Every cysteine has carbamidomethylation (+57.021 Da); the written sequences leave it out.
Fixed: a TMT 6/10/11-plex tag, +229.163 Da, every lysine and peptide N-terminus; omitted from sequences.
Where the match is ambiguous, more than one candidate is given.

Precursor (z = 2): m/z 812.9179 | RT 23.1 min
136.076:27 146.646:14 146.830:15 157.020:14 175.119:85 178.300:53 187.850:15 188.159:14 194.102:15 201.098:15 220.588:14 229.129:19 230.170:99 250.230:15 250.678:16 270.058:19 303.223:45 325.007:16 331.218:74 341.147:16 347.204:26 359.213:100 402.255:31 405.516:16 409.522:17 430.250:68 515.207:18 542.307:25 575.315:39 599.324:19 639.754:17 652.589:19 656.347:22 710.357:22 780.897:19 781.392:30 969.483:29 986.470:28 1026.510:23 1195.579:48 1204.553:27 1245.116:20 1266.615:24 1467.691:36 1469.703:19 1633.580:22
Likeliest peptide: EAPEGQGQGPQAAR - fairly confident, 90%
Chemical formula: C64[13C]4H110N21[15N]O24
Share of listed intensity explained: 51%
Backbone bonds with an ion: 6 of 13
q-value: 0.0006
What each peak is: y1 = 175.119; y2-NH3 = 229.129; intact tag = 230.170; a1 = 331.218; b1 = 359.213; a2 = 402.255; b2 = 430.250; y5 = 542.307; y6 = 599.324; b4 = 656.347; y7-NH3 = 710.357; y10 = 969.483; b8 = 1026.510; y12 = 1195.579; y13 = 1266.615

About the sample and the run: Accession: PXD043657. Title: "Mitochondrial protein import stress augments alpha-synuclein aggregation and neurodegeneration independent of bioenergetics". Sample origin: Mus musculus. Recorded for this sample: material: spinal cord, Triton X-100 insoluble fraction; extract: 0.5% Triton X-100 insoluble fraction. Proteins were cut into peptides with trypsin. Instrument of acquisition: Orbitrap Fusion Lumos.